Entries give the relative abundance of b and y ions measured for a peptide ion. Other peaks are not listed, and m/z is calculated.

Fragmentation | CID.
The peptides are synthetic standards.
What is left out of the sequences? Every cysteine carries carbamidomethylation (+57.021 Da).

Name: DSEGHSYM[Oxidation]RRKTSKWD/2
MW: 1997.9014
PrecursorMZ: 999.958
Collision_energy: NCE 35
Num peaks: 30
320.1241 1 y2+
389.1303 1 b4+
448.2191 1 y3+
526.1892 1 b5+
535.2511 1 y4+
613.2213 1 b6+
618.2647 1 b10++
636.2988 1 y5+
682.3122 1 b11++
693.8510 1 y10++
732.8361 1 b12++
737.3670 1 y11++
764.3937 2 y6+
776.2845 1 b7+
776.3521 1 b13++
805.8964 1 y12++
834.4072 11 y13++
840.3995 3 b14++
898.9285 1 y14++
920.4948 2 y7+
923.3199 1 b8+
933.4392 23 b15++
942.4445 100 y15++
1076.5959 1 y8+
1079.4211 1 b9+
1235.5222 1 b10+
1363.6172 1 b11+
1386.6947 1 y10+
1464.6648 1 b12+
1473.7267 1 y11+

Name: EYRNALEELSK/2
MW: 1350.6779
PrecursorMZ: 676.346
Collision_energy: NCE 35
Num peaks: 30
234.1448 8 y2+
293.1132 1 b2+
303.1607 1 y5++
317.6508 1 b5++
347.2289 11 y3+
359.7027 1 y6++
374.1928 1 b6++
395.2213 1 y7++
438.7141 1 b7++
449.2143 2 b3+
452.2427 1 y8++
476.2715 16 y4+
503.2354 5 b8++
530.2933 3 y9++
559.7775 4 b9++
563.2573 3 b4+
603.2935 6 b10++
605.3141 7 y5+
611.8250 100 y10++
634.2944 2 b5+
718.3981 3 y6+
747.3784 11 b6+
789.4352 3 y7+
876.4210 31 b7+
903.4782 4 y8+
1005.4636 33 b8+
1059.5793 1 y9+
1118.5476 33 b9+
1205.5797 20 b10+
1222.6426 1 y10+

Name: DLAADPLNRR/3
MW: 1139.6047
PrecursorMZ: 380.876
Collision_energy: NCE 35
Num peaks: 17
166.1137 1 y2++
175.1190 1 y1+
223.1351 1 y3++
229.1183 12 b2+
300.1554 3 b3+
328.2036 8 y5++
331.2201 1 y2+
385.7170 1 y6++
421.2356 25 y7++
456.7541 100 y8++
483.7538 1 b9++
486.2195 2 b5+
513.2961 1 y9++
558.3470 1 y4+
583.2722 1 b6+
655.3998 1 y5+
696.3563 1 b7+

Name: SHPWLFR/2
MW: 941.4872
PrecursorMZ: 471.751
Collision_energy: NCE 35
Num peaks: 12
175.1190 1 y1+
225.0982 43 b2+
322.1510 1 b3+
322.1874 1 y2+
359.7054 5 y5++
428.2348 1 y6++
435.2714 1 y3+
508.2303 1 b4+
621.3143 2 b5+
621.3508 2 y4+
718.4035 100 y5+
768.3828 1 b6+